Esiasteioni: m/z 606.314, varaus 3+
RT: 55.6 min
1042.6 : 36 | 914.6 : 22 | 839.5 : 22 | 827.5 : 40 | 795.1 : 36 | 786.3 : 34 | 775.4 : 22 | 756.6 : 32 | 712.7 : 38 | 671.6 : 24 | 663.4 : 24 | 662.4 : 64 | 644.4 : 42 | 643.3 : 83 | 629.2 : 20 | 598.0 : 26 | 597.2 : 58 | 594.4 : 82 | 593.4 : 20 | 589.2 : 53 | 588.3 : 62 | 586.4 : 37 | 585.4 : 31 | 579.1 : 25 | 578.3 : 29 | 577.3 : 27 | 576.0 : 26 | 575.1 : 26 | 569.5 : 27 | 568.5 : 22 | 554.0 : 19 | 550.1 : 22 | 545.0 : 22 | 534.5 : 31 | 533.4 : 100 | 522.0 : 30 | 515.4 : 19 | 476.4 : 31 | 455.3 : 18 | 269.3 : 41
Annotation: 476.4 (y(4)) | 515.4 (y(5)-H2O) | 522.0 (b(9)^2) | 533.4 (y(5)) | 534.5 (y(5) 13C) | 569.5 (b(10)-H2O^2) | 578.3 (b(10)^2) | 643.3 (b(11)^2) | 662.4 (y(6)) | 663.4 (y(6) 13C) | 671.6 (b(12)^2 or y(12)-H2O^2) | 775.4 (y(7)) | 795.1 (y(14)^2) | 1042.6 (b(9))
First choice: LDNDLKDEVLEGTVTR
Confidence: toss-up
Close rivals: LDNDLKDEVIEGTVTR [toss-up]
These differ only by I and L, which have the same mass.
Precursor neutral mass: 1815.920 Da

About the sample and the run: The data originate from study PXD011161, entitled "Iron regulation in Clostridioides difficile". The origin of the sample is Clostridioides difficile 050-P50-2011. Experimental condition: material: cells (cytoplasmic proteome); genotype: wild type; treatment: low iron; dose: 0.2 µM iron; time: exponential growth phase; medium: Clostridium difficile minimal medium (CDMM). Peptides were generated by digestion with trypsin. Instrument used: LTQ Orbitrap Elite. Fragmentation used: CID. Fragment tolerance: 0.5 m/z.